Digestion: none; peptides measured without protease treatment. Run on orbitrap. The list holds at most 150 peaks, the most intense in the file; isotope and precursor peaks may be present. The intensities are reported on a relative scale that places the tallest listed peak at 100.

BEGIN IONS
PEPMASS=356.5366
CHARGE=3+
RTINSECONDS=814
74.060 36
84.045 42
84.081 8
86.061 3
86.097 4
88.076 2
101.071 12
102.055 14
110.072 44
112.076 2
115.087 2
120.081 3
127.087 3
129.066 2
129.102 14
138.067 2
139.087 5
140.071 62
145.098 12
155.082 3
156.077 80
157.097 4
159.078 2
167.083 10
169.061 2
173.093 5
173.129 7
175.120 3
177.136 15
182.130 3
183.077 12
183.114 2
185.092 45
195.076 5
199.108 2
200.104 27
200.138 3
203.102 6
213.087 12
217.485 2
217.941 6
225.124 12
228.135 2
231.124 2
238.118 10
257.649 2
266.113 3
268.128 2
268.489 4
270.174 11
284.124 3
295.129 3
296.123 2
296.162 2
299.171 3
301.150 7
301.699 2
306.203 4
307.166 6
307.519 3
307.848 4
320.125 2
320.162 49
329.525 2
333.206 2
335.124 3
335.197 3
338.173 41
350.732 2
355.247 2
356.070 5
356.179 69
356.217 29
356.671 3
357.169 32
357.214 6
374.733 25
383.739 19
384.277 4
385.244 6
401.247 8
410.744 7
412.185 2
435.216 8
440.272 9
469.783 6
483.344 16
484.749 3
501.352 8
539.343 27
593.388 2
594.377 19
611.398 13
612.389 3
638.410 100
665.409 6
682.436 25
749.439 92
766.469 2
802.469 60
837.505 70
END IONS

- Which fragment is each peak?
    156.077 y1 +H
  440.272 y3 +RK
  539.343 y4 +V
  270.174 y4(2+)
  638.410 y5 +V
  766.469 y6 +Q
  383.739 y6(2+)
  837.505 y7 +A
  469.783 y8(2+) +T
  138.067 y1-18
  749.439 y6-17
  410.744 y7-17(2+)
  213.087 b2-18
  284.124 b3-18
  412.185 b4-18
  102.055 a1
  203.102 a2
  145.098 TA-28 internal
  155.082 TA-18 internal
  173.093 TA internal
  200.104 AQ internal
  200.138 QV-28 internal
  228.135 QV internal
  299.171 AQV internal
  301.150 TAQ internal
  355.247 VVR internal
  483.344 VVRK internal
  74.060 Imm-T
  84.045 Imm-E-18
  84.081 Imm-K-17
  101.071 Imm-Q
  110.072 Imm-H

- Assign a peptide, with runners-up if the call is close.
  ETAQVVRKH 99%

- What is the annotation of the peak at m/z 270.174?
  What appears at m/z 270.174 is y4(2+), namely the last 4 residues (VRKH), charge 2+.

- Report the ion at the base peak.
  The annotation at m/z 638.410 is y5, which stands for the last 5 residues (VVRKH), charge 1+.